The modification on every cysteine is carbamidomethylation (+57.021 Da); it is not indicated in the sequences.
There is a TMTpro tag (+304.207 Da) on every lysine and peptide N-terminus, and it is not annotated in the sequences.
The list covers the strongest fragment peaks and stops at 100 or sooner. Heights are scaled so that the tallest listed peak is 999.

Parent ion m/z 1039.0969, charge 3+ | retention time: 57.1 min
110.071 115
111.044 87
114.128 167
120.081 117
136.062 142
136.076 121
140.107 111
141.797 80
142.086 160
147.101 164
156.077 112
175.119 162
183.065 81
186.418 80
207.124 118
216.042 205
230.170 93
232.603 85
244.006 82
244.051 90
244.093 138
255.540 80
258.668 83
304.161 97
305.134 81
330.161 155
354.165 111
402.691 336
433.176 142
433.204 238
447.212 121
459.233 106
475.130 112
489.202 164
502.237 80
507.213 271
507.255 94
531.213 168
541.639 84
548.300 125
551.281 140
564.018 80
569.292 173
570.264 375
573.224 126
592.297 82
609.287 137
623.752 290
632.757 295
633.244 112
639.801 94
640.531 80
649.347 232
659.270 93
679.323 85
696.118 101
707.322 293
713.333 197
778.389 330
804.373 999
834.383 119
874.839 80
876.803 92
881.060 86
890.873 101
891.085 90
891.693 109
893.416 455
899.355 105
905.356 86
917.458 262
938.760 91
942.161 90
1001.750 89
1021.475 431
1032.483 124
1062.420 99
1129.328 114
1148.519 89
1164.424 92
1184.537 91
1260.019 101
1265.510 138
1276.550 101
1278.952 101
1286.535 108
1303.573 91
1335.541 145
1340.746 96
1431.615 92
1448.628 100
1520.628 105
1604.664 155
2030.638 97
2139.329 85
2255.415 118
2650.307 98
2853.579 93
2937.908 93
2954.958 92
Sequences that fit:
1. NETEDQY(+79.97)ALM(+15.99)EDEDDLPHHEER, probability 0.99
Chemical formula: C119[13C]7H189N32[15N]2O54PS; Calculated monoisotopic mass: 3114.2722 Da; Mass error: -1.1 ppm; Share of listed intensity explained: 40%; Source protein: Phosphatidylinositol 3-kinase regulatory subunit beta (PIK3R2, O00459); Species: Homo sapiens; Order not fixed by the main ion series: N1-E2, Y7-A8, E11-D12, E13-D14
What each peak is: 110.071 Imm-H, 136.076 Imm-Y, 175.119 y1, 216.042 Imm-Y(ph), 304.161 y2, 354.165 y5^2+, 402.691 y6^2+, 433.204 y3, 459.233 y7^2+, 475.130 internal-DEDD, 548.300 b2, 570.264 y4, 649.347 b3, 707.322 y5, 778.389 b4, 804.373 y6, 890.873 y14^2+, 893.416 b5, 917.458 y7, 1021.475 b6, 1032.483 y8, 1276.550 y10, 1335.541 b8, 1448.628 b9, 1520.628 y12

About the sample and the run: Organism of origin: Homo sapiens. The sample: material: pancreatic cancer cells. The protein sample was treated with trypsin for digestion. Acquisition: HCD on Orbitrap Exploris 480.